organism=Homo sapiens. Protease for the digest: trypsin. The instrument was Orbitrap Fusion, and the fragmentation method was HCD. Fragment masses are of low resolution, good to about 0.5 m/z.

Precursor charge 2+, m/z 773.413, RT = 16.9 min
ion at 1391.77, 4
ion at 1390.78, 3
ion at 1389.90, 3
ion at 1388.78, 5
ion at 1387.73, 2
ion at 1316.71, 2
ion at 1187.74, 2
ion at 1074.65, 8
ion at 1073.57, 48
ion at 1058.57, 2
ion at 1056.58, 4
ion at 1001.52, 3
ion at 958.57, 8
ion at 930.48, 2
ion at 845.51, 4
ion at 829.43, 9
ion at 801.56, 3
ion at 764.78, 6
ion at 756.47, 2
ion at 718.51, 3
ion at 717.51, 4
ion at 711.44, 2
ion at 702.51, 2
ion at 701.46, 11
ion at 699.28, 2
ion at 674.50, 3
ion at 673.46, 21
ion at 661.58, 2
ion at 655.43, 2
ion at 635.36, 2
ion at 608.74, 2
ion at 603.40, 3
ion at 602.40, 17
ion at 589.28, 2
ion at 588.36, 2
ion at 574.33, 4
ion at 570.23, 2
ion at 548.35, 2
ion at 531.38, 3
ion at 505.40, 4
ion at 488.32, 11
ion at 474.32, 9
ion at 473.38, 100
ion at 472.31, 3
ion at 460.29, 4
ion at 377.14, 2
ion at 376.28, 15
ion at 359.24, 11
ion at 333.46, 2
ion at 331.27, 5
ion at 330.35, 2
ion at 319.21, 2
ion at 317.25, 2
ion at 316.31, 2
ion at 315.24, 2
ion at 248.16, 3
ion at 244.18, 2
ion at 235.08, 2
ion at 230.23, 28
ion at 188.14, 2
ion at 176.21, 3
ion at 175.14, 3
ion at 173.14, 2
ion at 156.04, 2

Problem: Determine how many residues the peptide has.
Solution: A total of 9 residues.

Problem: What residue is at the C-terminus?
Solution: That is lysine (K).

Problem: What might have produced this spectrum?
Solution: [TMT6plex]-EENVQEDPK[TMT6plex]
How sure: very strong
Close rivals: none

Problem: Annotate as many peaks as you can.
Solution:
mz,ion
473.38,y2
1073.57,b7
673.46,a4
602.40,b3
376.28,y1
359.24,b1
701.46,b4
488.32,b2
829.43,b5
474.32,y2 iso1
1074.65,b7 iso1
958.57,b6
331.27,a1
845.51,y5
717.51,y4
1056.58,b7-NH3
574.33,a3
460.29,a2
801.56,a5
603.40,b3 iso1
718.51,y4 iso1
588.36,y3
1058.57,y7
930.48,a6
1187.74,y8
702.51,b4 iso1
377.14,y1 iso1

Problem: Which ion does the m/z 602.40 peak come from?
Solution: The m/z 602.40 peak is b3, meaning the first 3 residues (EEN), charge 1+.

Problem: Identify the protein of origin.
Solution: Zinc finger C3H1 domain-containing protein (ZFC3H1, O60293), residues 254 to 262.